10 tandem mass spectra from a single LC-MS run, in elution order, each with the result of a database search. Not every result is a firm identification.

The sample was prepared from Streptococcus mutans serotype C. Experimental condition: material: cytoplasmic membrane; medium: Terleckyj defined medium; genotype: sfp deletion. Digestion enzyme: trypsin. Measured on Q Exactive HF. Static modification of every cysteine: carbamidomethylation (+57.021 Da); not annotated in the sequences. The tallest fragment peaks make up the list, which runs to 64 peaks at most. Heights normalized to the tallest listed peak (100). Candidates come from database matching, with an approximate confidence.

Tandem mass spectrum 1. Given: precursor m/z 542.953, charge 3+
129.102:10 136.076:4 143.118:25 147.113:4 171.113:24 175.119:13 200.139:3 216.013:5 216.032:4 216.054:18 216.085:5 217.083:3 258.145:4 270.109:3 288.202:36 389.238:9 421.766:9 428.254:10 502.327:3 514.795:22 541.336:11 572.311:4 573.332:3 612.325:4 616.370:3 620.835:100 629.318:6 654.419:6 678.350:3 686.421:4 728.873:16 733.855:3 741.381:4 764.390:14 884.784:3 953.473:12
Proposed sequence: VATDPDADRLGVEIR
Est. probability: 99%
Alternative assignments: none
Precursor neutral mass: 1625.837 Da
Peak labels:
175.119,y1
288.202,y2
573.332,y5
686.421,y6
421.766,y7^2+
514.795,y9^2+
572.311,y10^2+
620.835,y11^2+
678.350,y12^2+
728.873,y13^2+
764.390,y14^2+
171.113,b2
612.325,y11-NH3^2+
143.118,a2
217.083,internal TD

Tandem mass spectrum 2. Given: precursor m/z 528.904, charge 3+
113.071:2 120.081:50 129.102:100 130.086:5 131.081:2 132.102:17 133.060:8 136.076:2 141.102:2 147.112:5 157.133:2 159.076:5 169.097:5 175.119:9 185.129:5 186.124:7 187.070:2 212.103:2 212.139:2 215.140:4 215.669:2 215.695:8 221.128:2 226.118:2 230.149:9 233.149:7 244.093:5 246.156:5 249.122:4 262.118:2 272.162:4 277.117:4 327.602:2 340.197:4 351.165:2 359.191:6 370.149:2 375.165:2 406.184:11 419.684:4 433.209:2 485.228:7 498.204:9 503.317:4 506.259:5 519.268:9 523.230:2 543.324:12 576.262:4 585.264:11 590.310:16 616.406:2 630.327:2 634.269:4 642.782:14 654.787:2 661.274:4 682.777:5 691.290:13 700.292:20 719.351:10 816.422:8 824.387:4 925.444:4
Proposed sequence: GKDDAELVEALCAR plus a calcium ion in place of two protons (+37.947 Da), site not determined
Est. probability: 90%
Alternative assignments: none
Precursor neutral mass: 1583.690 Da
Peak labels:
175.119,y1
246.156,y2
406.184,y3
519.268,y4
590.310,y5
719.351,y6
585.264,y10^2+
642.782,y11^2+
700.292,y12^2+
186.124,b2
327.602,b6^2+
498.204,b9^2+
576.262,y10-H2O^2+
634.269,y11-NH3^2+
691.290,y12-H2O^2+
169.097,b2-NH3
661.274,b12-H2O^2+
523.230,prec-NH3^3+

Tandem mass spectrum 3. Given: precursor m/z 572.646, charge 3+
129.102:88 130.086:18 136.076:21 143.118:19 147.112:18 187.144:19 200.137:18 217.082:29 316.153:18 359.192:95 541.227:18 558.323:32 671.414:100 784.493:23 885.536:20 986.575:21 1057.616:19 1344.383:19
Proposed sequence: QDVSEVATTILAKPDK picked at isotope +1
Est. probability: 99%
Alternative assignments: none
Precursor neutral mass: 1714.916 Da (M+1 peak)
Peak labels:
147.112,y1
359.192,y3
558.323,y5
671.414,y6
784.493,y7
885.536,y8
986.575,y9
1057.616,y10
129.102,y1-H2O
130.086,y1-NH3
541.227,b5-H2O
200.137,internal AK
217.082,internal SE

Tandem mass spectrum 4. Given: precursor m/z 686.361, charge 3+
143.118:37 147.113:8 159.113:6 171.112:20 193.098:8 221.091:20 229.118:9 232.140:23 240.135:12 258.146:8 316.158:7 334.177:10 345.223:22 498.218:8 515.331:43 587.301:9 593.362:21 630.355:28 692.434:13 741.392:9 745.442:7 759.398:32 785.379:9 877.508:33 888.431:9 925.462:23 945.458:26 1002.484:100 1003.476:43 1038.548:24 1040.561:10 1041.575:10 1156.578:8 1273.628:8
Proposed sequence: TDKLEDTVNYGQVFSVLK picked at isotope +1
Est. probability: 90%
Alternative assignments: none
Precursor neutral mass: 2056.061 Da (M+1 peak)
Peak labels:
147.113,y1
593.362,y5
692.434,y6
877.508,y8
1040.561,y9
587.301,b5
785.379,b7-H2O

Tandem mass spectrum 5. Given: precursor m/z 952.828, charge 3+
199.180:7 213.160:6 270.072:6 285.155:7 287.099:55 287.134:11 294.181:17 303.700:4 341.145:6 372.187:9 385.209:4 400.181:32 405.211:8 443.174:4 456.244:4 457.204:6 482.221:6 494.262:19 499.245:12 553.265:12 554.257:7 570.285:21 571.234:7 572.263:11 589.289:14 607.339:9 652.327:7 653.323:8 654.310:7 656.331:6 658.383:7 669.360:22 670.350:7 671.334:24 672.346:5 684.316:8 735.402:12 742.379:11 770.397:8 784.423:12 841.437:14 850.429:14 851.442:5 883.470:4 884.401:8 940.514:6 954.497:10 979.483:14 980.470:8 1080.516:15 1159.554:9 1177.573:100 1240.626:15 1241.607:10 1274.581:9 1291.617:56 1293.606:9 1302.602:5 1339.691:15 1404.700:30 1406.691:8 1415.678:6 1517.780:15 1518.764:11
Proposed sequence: NGDIVAVN(deam)GITGQVIINPTEDQIAEFK
Est. probability: 90%
Alternative assignments: none
Precursor neutral mass: 2855.462 Da
Peak labels:
294.181,y2
494.262,y4
607.339,y5
735.402,y6
850.429,y7
979.483,y8
1080.516,y9
1177.573,y10
589.289,y10^2+
1291.617,y11
1404.700,y12
1517.780,y13
287.099,b3
400.181,b4
499.245,b5
570.285,b6
669.360,b7
954.497,b10
1240.626,b13
1339.691,b14
405.211,y3-H2O
1159.554,y10-H2O
1274.581,y11-NH3
270.072,b3-NH3
482.221,b5-NH3
553.265,b6-NH3
652.327,b7-NH3
372.187,a4
213.160,internal IV
285.155,internal GQV
287.134,internal TGQ
385.209,internal GDIV
443.174,internal PTED
571.234,internal PTEDQ
684.316,internal PTEDQI

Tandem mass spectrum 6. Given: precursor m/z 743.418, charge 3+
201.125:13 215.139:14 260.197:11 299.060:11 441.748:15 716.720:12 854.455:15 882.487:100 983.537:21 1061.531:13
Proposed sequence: QKVPDGVFIFLTPPDLAELK picked at isotope +1
Est. probability: 60%
Alternative assignments: none
Precursor neutral mass: 2227.232 Da (M+1 peak)
Peak labels:
260.197,y2
882.487,y8
441.748,y8^2+
983.537,y9
854.455,b8-NH3
215.139,internal LT

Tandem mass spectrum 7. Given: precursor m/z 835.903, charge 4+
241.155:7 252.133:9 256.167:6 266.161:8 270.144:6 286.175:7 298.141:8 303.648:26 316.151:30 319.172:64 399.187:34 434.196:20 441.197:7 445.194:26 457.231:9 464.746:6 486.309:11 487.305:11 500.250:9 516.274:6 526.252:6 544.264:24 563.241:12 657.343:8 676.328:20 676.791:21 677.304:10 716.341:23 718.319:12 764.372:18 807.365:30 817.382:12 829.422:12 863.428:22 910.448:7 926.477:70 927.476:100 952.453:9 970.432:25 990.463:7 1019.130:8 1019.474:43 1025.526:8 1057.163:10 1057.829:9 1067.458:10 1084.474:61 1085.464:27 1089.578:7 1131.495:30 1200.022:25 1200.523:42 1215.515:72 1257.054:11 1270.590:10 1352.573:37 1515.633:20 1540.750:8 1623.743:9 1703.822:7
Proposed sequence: TALSDIEVIHKDVEGAFYHMNYMLEDGSR
Est. probability: 90%
Alternative assignments: none
Precursor neutral mass: 3339.583 Da
Peak labels:
319.172,y3
434.196,y4
563.241,y5
676.328,y6
807.365,y7
970.432,y8
1084.474,y9
1215.515,y10
1352.573,y11
676.791,y11^2+
1515.633,y12
1067.458,y18^2+
1131.495,y19^2+
1200.022,y20^2+
1019.130,y26^3+
286.175,b3
829.422,b8
298.141,internal LSD-H2O
316.151,internal LSD
445.194,internal SDIE
457.231,internal DIEV
1200.523,y20^2+ isotope

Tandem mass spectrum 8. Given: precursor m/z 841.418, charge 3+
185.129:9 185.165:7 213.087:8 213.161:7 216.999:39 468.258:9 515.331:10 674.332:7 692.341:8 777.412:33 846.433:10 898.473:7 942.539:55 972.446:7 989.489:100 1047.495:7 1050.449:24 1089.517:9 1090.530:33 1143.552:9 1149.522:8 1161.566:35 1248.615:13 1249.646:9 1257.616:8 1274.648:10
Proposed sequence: IN(deam)SGWLDFDVVIATPDMMAIVGR picked at isotope +1
Est. probability: 85%
Alternative assignments: INSGWLDFDVVIATPDMMAIVGR picked at isotope +2 (5%)
Precursor neutral mass: 2521.232 Da (M+1 peak)
Peak labels (first sequence):
515.331,y5
777.412,y7
989.489,y9
1090.530,y10
1161.566,y11
1274.648,y12
972.446,y9-NH3
1143.552,y11-H2O
1257.616,y12-NH3
185.129,internal IA
185.165,internal VI-CO
213.087,internal PD
213.161,internal VI

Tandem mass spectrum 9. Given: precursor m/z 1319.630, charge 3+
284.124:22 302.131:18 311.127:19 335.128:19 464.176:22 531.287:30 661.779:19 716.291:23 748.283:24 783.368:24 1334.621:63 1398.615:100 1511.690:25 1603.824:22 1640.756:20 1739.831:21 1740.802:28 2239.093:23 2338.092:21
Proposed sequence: ETAYN(deam)DAVEAAAIDLAVANAEIVELPEEM(ox)IHDEVQR picked at isotope +1
Est. probability: 35%
Alternative assignments: ETAYNDAVEAAAIDLAVAN(deam)AEIVELPEEM(ox)IHDEVQR picked at isotope +1 (20%); ETAYNDAVEAAAIDLAVANAEIVELPEEM(ox)IHDEVQR picked at isotope +2 (5%)
Precursor neutral mass: 3955.868 Da (M+1 peak)
Peak labels (first sequence):
531.287,y4
783.368,y6
1398.615,y11
1511.690,y12
1640.756,y13
1739.831,y14
302.131,b3
1334.621,y11-CH4SO
284.124,b3-H2O
748.283,b7-H2O

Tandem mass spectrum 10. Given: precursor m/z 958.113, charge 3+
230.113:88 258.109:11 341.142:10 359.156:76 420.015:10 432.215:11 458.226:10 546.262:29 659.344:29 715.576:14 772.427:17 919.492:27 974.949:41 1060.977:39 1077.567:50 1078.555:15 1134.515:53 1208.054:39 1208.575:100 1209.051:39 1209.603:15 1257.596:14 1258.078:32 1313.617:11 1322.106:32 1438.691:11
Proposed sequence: TQEVFFGDFPLMTEMGTFIINGAER, carrying a sodium ion in place of a proton (+21.982 Da) at an undetermined site
Est. probability: 90%
Alternative assignments: none
Precursor neutral mass: 2871.317 Da
Peak labels:
432.215,y4
546.262,y5
659.344,y6
772.427,y7
919.492,y8
1077.567,y10
974.949,y17^2+
1060.977,y19^2+
1134.515,y20^2+
1208.054,y21^2+
1257.596,y22^2+
1322.106,y23^2+
230.113,b2
359.156,b3
458.226,b4
1313.617,y23-NH3^2+
341.142,b3-H2O
258.109,internal QE